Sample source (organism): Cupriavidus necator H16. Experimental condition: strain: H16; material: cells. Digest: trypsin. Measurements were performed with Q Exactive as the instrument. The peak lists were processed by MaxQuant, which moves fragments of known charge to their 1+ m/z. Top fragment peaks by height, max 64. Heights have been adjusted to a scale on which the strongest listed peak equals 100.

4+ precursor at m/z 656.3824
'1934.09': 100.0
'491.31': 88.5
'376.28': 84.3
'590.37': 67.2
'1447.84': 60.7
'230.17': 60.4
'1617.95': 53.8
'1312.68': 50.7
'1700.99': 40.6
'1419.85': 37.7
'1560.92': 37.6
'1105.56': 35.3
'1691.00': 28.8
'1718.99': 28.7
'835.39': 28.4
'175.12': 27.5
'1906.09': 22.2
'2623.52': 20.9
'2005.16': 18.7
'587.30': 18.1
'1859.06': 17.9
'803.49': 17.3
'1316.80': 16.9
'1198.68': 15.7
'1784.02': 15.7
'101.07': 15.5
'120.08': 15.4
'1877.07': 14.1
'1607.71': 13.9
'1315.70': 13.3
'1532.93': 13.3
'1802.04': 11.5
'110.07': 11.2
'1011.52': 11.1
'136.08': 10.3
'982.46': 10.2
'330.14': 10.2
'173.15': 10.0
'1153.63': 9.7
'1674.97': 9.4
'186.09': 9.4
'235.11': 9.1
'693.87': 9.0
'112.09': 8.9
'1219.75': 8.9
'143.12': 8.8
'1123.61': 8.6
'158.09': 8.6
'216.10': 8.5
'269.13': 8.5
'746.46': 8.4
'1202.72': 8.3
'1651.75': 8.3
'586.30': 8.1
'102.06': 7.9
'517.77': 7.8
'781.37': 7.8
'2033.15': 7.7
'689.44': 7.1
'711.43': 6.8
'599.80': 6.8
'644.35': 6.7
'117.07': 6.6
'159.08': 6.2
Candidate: (+229.16)-K(+229.16)H(+57.02)ARPNPMLGTTGGVVDK(+229.16)
Conf.: medium, 70%
Close rivals: none of these (very low, 30%)
Explained peaks:
ion	m/z
y1	376.28
y2	491.31
y3	590.37
y4	689.44
y5	746.46
y6	803.49
b6	1219.75
b7	1316.80
b8	1447.84
b9	1560.92
b10	1617.95
b11	1718.99
b13	1877.07
b14	1934.09
b15	2033.15
b6-NH3	1202.72
b11-H2O	1700.99
b12-H2O	1802.04
b13-H2O	1859.06
a8	1419.85
a9	1532.93
a11	1691.00
a14	1906.09
a15	2005.16
int GT	159.08
int TGG	216.10
Imm-H	110.07
Imm-R-NH3	112.09
cleaved tag	230.17